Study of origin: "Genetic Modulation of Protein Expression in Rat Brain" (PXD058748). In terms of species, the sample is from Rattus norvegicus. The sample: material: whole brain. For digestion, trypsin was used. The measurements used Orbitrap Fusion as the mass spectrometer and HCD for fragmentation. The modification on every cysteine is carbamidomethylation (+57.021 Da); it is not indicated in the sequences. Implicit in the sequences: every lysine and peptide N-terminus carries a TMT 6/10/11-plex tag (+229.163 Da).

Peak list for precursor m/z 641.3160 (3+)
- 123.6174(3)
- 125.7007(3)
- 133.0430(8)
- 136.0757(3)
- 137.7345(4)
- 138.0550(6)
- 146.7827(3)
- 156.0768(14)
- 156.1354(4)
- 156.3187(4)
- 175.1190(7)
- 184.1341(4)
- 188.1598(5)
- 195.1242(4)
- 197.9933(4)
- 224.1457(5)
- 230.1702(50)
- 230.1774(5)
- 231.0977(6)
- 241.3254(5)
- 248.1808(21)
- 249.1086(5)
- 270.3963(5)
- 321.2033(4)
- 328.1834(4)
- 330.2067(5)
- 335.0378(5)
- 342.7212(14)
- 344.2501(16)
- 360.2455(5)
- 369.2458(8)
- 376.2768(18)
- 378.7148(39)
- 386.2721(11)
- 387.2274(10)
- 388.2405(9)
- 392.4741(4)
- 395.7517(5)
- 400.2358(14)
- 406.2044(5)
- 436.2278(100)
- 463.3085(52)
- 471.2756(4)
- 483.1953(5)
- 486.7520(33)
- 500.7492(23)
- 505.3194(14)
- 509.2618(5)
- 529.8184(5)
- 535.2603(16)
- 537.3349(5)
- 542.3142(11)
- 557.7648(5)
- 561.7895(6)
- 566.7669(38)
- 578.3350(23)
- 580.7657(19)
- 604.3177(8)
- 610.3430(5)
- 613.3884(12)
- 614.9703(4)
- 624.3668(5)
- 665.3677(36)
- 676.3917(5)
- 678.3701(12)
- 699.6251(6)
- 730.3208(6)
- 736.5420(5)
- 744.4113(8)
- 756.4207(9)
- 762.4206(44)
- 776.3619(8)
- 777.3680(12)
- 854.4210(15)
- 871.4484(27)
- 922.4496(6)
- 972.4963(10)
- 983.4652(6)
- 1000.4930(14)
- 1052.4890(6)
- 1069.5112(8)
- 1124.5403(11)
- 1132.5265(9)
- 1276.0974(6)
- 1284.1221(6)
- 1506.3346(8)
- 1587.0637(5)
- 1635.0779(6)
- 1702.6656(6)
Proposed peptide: RPASDDECPSDSK
Confidence in the match: very strong
Modifications: only the fixed ones; Calculated monoisotopic mass: 1920.9253 Da; Precursor error: +0.5 ppm; Cleavages seen: 10 of 12; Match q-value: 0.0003; Taxon: Rattus norvegicus
Fragment matches:
m/z 133.0430: imm C(cam)
m/z 230.1702: whole tag
m/z 321.2033: b4 2+
m/z 376.2768: y1
m/z 378.7148: b5 2+
m/z 386.2721: b1
m/z 436.2278: b6 2+
m/z 463.3085: y2
m/z 500.7492: b7 2+
m/z 537.3349: b3-NH3
m/z 578.3350: y3
m/z 580.7657: b8 2+
m/z 624.3668: b4-NH3
m/z 665.3677: y4
m/z 730.3208: b11 2+
m/z 744.4113: y5-H2O
m/z 756.4207: b5
m/z 762.4206: y5
m/z 854.4210: b6-NH3
m/z 871.4484: b6
m/z 922.4496: y6
m/z 972.4963: a7
m/z 983.4652: b7-NH3
m/z 1000.4930: b7